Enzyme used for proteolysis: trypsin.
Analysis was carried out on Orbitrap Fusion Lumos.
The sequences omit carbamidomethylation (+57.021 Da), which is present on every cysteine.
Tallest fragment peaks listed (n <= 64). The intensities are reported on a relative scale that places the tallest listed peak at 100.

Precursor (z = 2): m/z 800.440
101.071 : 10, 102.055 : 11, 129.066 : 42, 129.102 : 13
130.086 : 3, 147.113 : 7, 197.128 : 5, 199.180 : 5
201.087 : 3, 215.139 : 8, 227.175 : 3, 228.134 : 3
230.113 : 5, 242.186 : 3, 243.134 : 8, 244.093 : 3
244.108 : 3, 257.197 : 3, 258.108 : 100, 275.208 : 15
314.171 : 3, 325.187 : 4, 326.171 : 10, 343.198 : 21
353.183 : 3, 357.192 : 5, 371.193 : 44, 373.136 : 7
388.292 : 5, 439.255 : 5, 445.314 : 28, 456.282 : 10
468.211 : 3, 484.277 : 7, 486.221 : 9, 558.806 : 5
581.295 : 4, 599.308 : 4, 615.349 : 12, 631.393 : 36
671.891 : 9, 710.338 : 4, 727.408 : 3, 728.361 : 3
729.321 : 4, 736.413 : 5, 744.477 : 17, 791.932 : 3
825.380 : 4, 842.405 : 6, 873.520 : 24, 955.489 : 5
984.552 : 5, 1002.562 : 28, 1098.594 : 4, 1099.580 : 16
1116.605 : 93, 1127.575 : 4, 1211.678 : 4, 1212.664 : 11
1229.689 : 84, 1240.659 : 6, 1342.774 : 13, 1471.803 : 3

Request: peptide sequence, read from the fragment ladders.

The precursor ion at m/z 800.440 carries charge 2+, so its neutral mass is 1598.865 Da.

y series (read from the C-terminus; start 19.018, water plus a proton):
y1 147.113: +128.095 = K
y2 275.208: +128.095 = K
y3 388.292: +113.084 = L/I
y4 445.314: +57.022 = G
y5 631.393: +186.079 = W
y6 744.477: +113.084 = L/I
y7 873.520: +129.043 = E
y8 1002.562: +129.042 = E
y9 1116.605: +114.043 = N
y10 1229.689: +113.084 = L/I
y11 1342.774: +113.085 = L/I
y12 1471.803: +129.029 = E
Difference between MH+ and the last y ion: 128.07 = a mass that would fit Q, or A + G

b ions read from the N-terminal end; the starting point is a proton (1.007):
b(n) 129.066: +128.059 = a mass that would fit Q, or A + G
b(n) 258.108: +129.042 = E
b(n) 371.193: +113.085 = L/I
b(n) 484.277: +113.084 = L/I

Putting the steps together: [128.059 Da]ELLNEELWGLKK. This is not a full sequence. Any L could be I.

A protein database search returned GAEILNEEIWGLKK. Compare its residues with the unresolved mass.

GA accounts for the 128.059 gap (calc. 128.059).
Calculated mass 1598.867 Da; observed 1598.865 Da.

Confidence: secure
Marked peaks:
- y1, 147.113
- y2, 275.208
- y3, 388.292
- y4, 445.314
- y5, 631.393
- y6, 744.477
- y7, 873.520
- y8, 1002.562
- y9, 1116.605
- y9++, 558.806
- y10, 1229.689
- y10++, 615.349
- y11, 1342.774
- y11++, 671.891
- y12, 1471.803
- y12++, 736.413
- b2, 129.066
- b3, 258.108
- b4, 371.193
- b5, 484.277
- y1-H2O, 129.102
- y1-NH3, 130.086
- y2-H2O, 257.197
- y8-H2O, 984.552
- y9-H2O, 1098.594
- y9-NH3, 1099.580
- y10-H2O, 1211.678
- y10-NH3, 1212.664
- y12-H2O++, 727.408
- b4-H2O, 353.183
- b6-NH3, 581.295
- b7-NH3, 710.338
- a2, 101.071
- a3, 230.113
- a4, 343.198
- a5, 456.282
- parent-NH3++, 791.932
- int IL-CO, 199.180
- int AE, 201.087
- int EI-CO, 215.139
- int IL, 227.175
- int LN, 228.134
- int LK, 242.186
- int EI, 243.134
- int NE, 244.093
- int WG, 244.108
- int AEI, 314.171
- int IWG, 357.192
- int NEE, 373.136
- int LNEE, 486.221
- imm. E, 102.055